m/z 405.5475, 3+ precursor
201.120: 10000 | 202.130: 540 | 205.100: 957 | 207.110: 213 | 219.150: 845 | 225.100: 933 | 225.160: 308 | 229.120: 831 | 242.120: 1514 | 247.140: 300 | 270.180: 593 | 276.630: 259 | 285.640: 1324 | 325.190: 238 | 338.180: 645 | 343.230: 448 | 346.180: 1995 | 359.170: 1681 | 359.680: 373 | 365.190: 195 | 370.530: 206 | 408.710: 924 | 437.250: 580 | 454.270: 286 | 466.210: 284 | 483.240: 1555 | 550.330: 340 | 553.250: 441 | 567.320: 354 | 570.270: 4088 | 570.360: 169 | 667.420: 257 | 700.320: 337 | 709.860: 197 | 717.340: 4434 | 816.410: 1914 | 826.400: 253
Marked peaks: y3 +GNR at 346.18 | y4 +H at 483.24 | y4^2+ at 242.12 | y5 +S at 570.27 | y5^2+ at 285.64 | y6 +F at 717.34 | y6^2+ at 359.17 | y7 +V at 816.41 | y7^2+ at 408.71 | b2 +DL at 229.12 | y4-NH3 at 466.21 | y5-NH3 at 553.25 | y5-H2O^2+ at 276.63 | y6-NH3 at 700.32 | a2 at 201.12 | int(GIV) at 270.18
Putative peptide: DLGIVFSHGNR
Probability correct: 0.99
PTMs: none; Cleavages seen: 6 of 10; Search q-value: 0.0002; Order not fixed by the main ion series: D1-L2, G3-I4, G9-R11

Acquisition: The origin of the sample is Rattus norvegicus. The protease used was trypsin. The peptides were measured on Q Exactive HF-X.